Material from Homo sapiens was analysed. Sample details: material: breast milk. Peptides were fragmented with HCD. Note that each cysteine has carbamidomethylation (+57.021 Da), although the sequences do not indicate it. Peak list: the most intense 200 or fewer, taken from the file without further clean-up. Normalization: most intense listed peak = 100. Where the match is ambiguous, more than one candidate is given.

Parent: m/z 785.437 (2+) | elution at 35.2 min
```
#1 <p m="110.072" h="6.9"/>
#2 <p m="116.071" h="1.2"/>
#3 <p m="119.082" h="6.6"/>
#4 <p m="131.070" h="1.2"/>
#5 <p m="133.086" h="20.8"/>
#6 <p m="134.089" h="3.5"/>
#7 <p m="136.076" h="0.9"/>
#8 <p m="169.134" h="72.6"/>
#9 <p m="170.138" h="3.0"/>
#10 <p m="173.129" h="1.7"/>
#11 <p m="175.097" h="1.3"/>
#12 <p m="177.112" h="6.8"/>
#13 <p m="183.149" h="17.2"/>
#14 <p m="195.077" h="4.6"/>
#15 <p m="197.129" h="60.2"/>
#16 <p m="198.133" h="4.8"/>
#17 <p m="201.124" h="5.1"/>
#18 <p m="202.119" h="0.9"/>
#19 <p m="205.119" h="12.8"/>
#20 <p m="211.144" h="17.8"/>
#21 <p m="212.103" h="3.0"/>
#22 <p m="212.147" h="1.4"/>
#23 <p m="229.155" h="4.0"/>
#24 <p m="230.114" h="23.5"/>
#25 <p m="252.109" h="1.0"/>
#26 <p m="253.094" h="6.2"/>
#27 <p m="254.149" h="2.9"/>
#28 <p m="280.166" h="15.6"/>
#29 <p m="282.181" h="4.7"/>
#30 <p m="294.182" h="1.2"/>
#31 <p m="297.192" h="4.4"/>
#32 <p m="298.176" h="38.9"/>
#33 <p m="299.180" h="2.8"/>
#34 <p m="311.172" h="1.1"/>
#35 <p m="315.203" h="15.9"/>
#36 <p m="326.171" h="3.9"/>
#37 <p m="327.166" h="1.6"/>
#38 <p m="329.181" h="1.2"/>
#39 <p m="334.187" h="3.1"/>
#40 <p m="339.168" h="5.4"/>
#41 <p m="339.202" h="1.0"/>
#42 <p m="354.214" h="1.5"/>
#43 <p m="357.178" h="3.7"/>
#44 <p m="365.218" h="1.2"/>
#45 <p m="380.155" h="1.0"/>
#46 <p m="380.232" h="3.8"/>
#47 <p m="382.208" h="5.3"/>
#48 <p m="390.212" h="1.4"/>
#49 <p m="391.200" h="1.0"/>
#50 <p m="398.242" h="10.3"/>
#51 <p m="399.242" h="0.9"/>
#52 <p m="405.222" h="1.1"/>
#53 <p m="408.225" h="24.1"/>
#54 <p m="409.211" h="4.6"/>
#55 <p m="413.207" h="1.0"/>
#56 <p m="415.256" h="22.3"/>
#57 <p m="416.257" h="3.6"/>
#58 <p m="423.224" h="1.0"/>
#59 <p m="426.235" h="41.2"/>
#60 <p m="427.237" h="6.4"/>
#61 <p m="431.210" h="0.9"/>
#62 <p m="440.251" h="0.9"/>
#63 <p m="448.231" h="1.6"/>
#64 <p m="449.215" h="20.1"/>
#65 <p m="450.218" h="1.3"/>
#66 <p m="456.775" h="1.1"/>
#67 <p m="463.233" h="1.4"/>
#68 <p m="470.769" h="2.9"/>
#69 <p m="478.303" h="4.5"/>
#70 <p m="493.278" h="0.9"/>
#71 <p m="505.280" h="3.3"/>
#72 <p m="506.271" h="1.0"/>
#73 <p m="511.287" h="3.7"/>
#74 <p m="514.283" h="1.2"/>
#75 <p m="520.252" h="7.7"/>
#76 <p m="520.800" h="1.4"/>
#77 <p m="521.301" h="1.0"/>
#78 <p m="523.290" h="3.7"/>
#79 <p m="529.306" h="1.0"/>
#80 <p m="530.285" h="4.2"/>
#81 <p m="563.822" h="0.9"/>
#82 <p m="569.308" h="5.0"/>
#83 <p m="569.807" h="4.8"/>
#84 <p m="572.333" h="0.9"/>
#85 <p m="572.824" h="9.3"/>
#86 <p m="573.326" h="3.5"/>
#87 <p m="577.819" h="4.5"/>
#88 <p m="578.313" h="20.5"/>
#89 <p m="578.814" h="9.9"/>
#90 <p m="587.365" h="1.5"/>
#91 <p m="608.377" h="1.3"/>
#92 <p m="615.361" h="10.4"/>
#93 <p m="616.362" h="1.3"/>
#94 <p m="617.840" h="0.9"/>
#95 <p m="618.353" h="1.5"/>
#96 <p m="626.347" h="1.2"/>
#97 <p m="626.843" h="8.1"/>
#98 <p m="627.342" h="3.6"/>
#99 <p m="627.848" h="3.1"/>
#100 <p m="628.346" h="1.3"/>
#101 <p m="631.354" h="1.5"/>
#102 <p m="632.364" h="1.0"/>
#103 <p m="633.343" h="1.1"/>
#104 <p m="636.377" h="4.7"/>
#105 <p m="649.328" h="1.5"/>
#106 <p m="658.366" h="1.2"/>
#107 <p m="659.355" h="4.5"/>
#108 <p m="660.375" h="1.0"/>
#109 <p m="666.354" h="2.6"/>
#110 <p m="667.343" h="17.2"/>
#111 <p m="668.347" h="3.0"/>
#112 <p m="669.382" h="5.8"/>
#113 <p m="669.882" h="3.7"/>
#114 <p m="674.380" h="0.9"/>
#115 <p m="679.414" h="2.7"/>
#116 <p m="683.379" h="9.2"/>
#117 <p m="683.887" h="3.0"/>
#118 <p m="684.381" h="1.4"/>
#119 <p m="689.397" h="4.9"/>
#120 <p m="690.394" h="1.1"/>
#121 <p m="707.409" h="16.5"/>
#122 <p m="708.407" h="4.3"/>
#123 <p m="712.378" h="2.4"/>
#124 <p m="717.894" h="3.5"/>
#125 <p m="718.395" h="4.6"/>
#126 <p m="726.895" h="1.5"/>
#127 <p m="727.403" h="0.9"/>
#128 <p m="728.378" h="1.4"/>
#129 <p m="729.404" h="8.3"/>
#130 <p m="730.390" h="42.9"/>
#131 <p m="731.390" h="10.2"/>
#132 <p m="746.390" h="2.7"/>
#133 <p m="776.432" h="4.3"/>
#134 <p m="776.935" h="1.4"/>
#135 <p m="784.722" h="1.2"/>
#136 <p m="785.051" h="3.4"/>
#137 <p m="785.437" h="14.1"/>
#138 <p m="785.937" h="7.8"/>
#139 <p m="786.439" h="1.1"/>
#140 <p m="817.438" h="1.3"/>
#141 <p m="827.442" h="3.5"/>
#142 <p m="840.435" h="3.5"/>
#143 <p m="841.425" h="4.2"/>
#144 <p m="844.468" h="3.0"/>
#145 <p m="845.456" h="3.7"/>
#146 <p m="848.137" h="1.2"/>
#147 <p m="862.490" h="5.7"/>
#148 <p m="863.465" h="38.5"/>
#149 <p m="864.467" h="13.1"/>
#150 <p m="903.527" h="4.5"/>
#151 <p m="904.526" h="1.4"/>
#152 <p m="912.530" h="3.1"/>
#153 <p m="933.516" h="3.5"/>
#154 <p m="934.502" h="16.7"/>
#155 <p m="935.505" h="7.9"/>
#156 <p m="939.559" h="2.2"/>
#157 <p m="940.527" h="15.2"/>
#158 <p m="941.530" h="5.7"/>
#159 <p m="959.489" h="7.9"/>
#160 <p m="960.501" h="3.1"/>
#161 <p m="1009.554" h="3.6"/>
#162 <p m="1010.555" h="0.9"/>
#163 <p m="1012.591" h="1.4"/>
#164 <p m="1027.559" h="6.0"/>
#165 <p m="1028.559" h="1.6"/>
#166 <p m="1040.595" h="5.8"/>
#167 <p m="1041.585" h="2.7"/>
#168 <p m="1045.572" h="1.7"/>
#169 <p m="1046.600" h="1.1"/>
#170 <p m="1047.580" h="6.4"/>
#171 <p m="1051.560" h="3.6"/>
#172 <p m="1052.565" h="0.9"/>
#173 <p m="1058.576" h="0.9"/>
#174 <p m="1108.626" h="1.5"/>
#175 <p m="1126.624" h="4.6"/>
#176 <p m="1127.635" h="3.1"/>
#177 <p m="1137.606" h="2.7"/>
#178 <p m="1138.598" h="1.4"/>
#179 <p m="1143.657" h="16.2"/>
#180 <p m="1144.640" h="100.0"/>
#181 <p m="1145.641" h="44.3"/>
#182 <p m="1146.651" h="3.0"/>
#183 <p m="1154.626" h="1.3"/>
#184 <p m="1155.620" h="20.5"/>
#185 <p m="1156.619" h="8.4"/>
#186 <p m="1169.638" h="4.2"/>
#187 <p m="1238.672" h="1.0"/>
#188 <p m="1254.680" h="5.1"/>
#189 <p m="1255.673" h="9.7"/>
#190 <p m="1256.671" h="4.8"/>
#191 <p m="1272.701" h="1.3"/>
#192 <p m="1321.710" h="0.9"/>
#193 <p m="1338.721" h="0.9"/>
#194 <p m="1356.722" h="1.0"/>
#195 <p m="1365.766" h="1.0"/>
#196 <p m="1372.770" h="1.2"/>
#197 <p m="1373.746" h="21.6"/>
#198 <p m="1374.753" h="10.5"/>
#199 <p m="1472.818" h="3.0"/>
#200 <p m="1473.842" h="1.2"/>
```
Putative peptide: PVTQPLAPVHN(+0.98)PISV [99%]
Modifications: deamidation on N11 | Molecular formula: C72H116N18O21 | Theoretical neutral mass: 1568.8562 Da | Explained intensity: 75% | Backbone bonds with an ion: 13 of 14 | Organism: Homo sapiens | Measured neutral mass: 1568.859 Da | Stretches of unproven order: P8-V9
Identified fragments:
205.119  y2
415.256  y4
530.285  y5
667.343  y6
863.465  y8
934.502  y9
1047.580  y10
1144.640  y11
572.824  y11 2+
1272.701  y12
1373.746  y13
1472.818  y14
197.129  b2
298.176  b3
426.235  b4
523.290  b5
636.377  b6
707.409  b7
903.527  b9
1040.595  b10
520.800  b10 2+
1155.620  b11
578.313  b11 2+
626.843  b12 2+
1365.766  b13
683.379  b13 2+
726.895  b14 2+
649.328  y6-H2O
845.456  y8-H2O
1126.624  y11-H2O
563.822  y11-H2O 2+
1254.680  y12-H2O
1255.673  y12-NH3
1356.722  y13-NH3
280.166  b3-H2O
408.225  b4-H2O
409.211  b4-NH3
505.280  b5-H2O
689.397  b7-H2O
1137.606  b11-H2O
569.308  b11-H2O 2+
617.840  b12-H2O 2+
674.380  b13-H2O 2+
717.894  b14-H2O 2+
169.134  a2
398.242  a4
608.377  a6
679.414  a7
1012.591  a10
776.432  precursor-H2O 2+
785.437  precursor 2+
173.129  int. VT-CO
183.149  int. PL-CO
201.124  int. VT
202.119  int. TQ-CO
211.144  int. PL
212.103  int. TQ-H2O
230.114  int. TQ
253.094  int. HN(+0.98)
282.181  int. PLA
311.172  int. VTQ-H2O
326.171  int. N(+0.98)PI
327.166  int. TQP
329.181  int. VTQ
334.187  int. PVH
339.202  int. QPL
413.207  int. N(+0.98)PIS
440.251  int. TQPL
449.215  int. PVHN(+0.98)
463.233  int. HN(+0.98)PI
478.303  int. PLAPV
615.361  int. PLAPVH
659.355  int. PVHN(+0.98)PI
110.072  Imm-H
170.138  a2 isotope
198.133  b2 isotope
212.147  int. PL isotope
299.180  b3 isotope
399.242  a4 isotope
416.257  y4 isotope
427.237  b4 isotope
450.218  int. PVHN(+0.98) isotope
521.301  b10 2+ isotope
569.807  b11-H2O 2+ isotope
573.326  y11 2+ isotope
578.814  b11 2+ isotope
616.362  int. PLAPVH isotope
627.342  b12 2+ isotope
627.848  b12 2+ 2nd isotope
628.346  b12 2+ 3rd isotope
668.347  y6 isotope
683.887  b13 2+ isotope
708.407  b7 isotope
718.395  b14-H2O 2+ isotope
727.403  b14 2+ isotope
776.935  precursor-H2O 2+ isotope
785.937  precursor 2+ isotope
786.439  precursor 2+ 2nd isotope
864.467  y8 isotope
904.526  b9 isotope
935.505  y9 isotope
1127.635  y11-H2O isotope
1145.641  y11 isotope
1146.651  y11 2nd isotope
1156.619  b11 isotope
1256.671  y12-NH3 isotope
1374.753  y13 isotope